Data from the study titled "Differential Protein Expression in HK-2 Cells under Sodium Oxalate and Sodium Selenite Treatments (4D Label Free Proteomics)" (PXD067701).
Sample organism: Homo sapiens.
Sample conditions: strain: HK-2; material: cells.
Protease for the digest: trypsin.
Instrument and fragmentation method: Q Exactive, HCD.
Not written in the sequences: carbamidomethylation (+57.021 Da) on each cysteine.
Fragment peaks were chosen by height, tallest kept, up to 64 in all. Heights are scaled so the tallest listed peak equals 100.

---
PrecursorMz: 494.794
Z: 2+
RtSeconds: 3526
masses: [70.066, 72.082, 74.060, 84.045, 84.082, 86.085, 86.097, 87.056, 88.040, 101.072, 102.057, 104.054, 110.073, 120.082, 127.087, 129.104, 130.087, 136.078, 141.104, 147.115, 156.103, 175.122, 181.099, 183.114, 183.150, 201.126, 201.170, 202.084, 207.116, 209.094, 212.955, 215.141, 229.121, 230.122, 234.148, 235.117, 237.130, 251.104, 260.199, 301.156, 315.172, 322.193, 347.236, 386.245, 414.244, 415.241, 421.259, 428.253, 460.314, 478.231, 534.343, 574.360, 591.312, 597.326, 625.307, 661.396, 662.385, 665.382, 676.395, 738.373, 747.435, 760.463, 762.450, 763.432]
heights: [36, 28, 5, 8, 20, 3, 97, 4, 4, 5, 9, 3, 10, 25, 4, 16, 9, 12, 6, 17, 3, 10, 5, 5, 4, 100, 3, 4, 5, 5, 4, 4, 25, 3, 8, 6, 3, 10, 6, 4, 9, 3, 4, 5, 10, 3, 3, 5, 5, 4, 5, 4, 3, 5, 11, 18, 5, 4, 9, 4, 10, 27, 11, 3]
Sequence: DIVSNLISK (confidence 0.99)
Chemical formula: C43H77N11O15
Theoretical neutral mass: 987.5601 Da
Explained intensity: 58%
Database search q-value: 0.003
From protein: Integrin beta-8 (ITGB8, P26012)
Location: 84-92
Protein's organism: Homo sapiens
Assigned peaks:
  147.115 y1
  234.148 y2
  347.236 y3
  460.314 y4
  574.360 y5
  661.396 y6
  760.463 y7
  229.121 b2
  129.104 y1-18
  130.087 y1-17
  322.193 y6-18^2
  88.040 a1
  201.126 a2
  202.084 internal-SN
  301.156 internal-VSN
  315.172 internal-SNL
  428.253 internal-SNLI
  72.082 immonium V
  84.082 immonium K-17
  86.097 immonium L/I
  87.056 immonium N